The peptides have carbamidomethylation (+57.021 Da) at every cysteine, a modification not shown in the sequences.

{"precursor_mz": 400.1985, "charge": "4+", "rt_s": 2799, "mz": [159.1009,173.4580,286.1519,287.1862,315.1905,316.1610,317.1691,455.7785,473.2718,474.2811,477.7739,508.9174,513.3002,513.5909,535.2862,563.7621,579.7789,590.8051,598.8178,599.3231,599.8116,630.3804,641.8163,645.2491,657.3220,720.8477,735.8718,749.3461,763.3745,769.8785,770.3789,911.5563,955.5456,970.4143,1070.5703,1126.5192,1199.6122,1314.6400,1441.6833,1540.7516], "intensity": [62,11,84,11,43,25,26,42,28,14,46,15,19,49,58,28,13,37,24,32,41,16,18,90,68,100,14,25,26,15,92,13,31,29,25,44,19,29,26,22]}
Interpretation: GGPGDEDDPLRRTGR (confidence 0.99)
Matched intensity: 66%; Backbone bonds with an ion: 9 of 14; Protein match: Band 3 anion transport protein (Slc4a1, P04919); Location: 382-396; Organism: Mus musculus
Interpreted peaks: z1 (159.1009), c4 (286.1519), z5^2 (315.1905), z3 (317.1691), z4 (473.2718), z4+1 (474.2811), z8^2 (477.7739), z14^3 (508.9174), z9^2 (535.2862), c11^2 (563.7621), z10^2 (599.8116), z5+1 (630.3804), c12^2 (641.8163), c7 (645.2491), z11^2 (657.3220), c14^2 (720.8477), z8+1 (955.5456), c10 (970.4143), z9+1 (1070.5703), c11 (1126.5192), z10+1 (1199.6122), z11+1 (1314.6400), y14 (1540.7516)

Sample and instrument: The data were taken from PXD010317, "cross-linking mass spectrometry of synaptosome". This sample is of Mus musculus origin. Sample conditions: run type: fraction series; strain: C57BL/6; material: cerebellum; extract: synaptosome fraction; treatment: DSSO cross-linking; fraction: SCX fraction 19. Proteins were proteolysed with trypsin. Peptides were fragmented with ETD and the spectra were recorded on LTQ Orbitrap Elite.